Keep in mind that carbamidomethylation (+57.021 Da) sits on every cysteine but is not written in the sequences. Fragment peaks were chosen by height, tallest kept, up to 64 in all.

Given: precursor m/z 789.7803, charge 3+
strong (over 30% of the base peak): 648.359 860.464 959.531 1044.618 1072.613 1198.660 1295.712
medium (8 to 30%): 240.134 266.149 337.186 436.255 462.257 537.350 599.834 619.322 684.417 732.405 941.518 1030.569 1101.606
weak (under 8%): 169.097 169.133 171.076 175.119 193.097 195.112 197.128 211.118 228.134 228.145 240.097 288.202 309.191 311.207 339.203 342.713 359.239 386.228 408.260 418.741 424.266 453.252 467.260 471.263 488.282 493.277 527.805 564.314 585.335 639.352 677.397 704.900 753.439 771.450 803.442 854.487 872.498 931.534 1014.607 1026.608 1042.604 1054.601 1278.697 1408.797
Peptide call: none found
Neutral mass: 2366.319 Da

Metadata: Sample conditions: organism: SEM1b microbial consortium (Ruminiclostridium thermocellum, Coprothermobacter proteolyticus, Methanothermobacter thermautotrophicus and others); material: cells from culture; medium: spruce cellulose medium; time: 18 h. The sample was digested using trypsin. Instrument and fragmentation method: Q Exactive, HCD.